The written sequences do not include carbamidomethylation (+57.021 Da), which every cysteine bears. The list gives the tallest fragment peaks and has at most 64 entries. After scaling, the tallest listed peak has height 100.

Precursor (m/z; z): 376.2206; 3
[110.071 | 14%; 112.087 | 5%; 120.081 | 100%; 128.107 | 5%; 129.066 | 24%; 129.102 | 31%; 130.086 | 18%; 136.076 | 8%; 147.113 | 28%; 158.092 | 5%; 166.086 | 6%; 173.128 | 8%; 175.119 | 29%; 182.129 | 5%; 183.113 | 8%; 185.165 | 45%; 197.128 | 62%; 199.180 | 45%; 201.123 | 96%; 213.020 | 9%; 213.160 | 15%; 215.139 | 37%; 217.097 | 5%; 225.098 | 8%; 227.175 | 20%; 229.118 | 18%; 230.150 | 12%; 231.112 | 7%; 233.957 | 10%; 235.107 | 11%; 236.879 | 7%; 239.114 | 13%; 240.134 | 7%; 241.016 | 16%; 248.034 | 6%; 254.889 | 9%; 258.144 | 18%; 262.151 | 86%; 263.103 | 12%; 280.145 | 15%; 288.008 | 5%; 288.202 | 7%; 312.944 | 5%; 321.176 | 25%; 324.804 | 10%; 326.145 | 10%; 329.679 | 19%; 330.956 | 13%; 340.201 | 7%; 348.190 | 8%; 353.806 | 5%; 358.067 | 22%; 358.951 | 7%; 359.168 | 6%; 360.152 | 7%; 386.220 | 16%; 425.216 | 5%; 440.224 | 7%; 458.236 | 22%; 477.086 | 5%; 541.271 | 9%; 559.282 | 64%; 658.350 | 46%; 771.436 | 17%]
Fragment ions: 147.11: y(1) +K; 321.18: y(3) +SS; 458.24: y(4) +H; 559.28: y(5) +T; 280.15: y(5)^2; 658.35: y(6) +V; 329.68: y(6)^2; 771.44: y(7) +L; 386.22: y(7)^2; 129.10: y(1)-H2O; 130.09: y(1)-NH3; 440.22: y(4)-H2O; 541.27: y(5)-H2O; 215.14: a(2); 326.15: internal THS; 425.22: internal VTHS; 110.07: immonium H
ID: EIILVTHSSK
Estimated confidence: 0.99
Modified residues: none; Theoretical neutral mass: 1125.6394 Da; Backbone bonds with an ion: 6 of 9; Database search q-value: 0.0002; Precursor neutral mass: 1125.640 Da; Residues the ladder does not order: E1-I3

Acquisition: Enzymatic digestion was performed using trypsin. How were the spectra acquired? On Q Exactive, using HCD.